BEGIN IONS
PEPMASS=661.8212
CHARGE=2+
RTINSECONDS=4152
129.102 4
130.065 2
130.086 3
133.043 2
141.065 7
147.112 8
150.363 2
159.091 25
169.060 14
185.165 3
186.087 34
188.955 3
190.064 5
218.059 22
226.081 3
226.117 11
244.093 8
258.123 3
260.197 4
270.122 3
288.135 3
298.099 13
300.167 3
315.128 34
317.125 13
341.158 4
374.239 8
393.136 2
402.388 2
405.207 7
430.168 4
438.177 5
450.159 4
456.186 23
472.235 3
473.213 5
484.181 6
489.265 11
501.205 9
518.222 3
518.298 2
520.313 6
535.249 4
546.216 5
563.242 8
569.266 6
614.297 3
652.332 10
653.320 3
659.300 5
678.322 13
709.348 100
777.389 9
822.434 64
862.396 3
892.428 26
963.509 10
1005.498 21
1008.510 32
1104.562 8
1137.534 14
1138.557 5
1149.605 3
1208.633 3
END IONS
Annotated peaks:
147.112 → y1
260.197 → y2
374.239 → y3
489.265 → y4
652.332 → y5
709.348 → y6
822.434 → y7
1008.510 → y8
186.087 → b2
315.128 → b3
501.205 → b4
614.297 → b5
129.102 → y1-H2O
130.086 → y1-NH3
472.235 → y4-NH3
169.060 → b2-NH3
298.099 → b3-NH3
484.181 → b4-NH3
473.213 → a4
226.081 → internal-NE-H2O
244.093 → internal-NE
393.136 → internal-YDN
430.168 → internal-NEW
450.159 → internal-GYDN
159.091 → imm(W)
Candidates:
* ANEWLGYDNIK, firm, 99%
Chemical formula: C60H87N15O19
Theoretical neutral mass: 1321.6303 Da
Mass error: -1.8 ppm
Bond coverage: 9 of 10
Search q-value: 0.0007
Neutral mass: 1321.628 Da
Order not shown by the fragments: A1-N2

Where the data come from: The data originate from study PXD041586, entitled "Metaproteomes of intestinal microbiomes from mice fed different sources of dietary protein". Study of how the source of dietary protein changes gut microbiota composition and function in mice, using metaproteomics of fecal samples. Conventional and germ-free C57BL/6J mice were fed a series of defined diets (soy, casein, brown rice, yeast, pea, egg white protein at 20% or 40%) for one week each, with feces collected at the end of each week. The sample: strain: C57BL/6J; material: feces; treatment: 20% casein protein diet. Enzymatic digestion was performed using trypsin. Peptides were fragmented with HCD and the spectra were recorded on Q Exactive HF.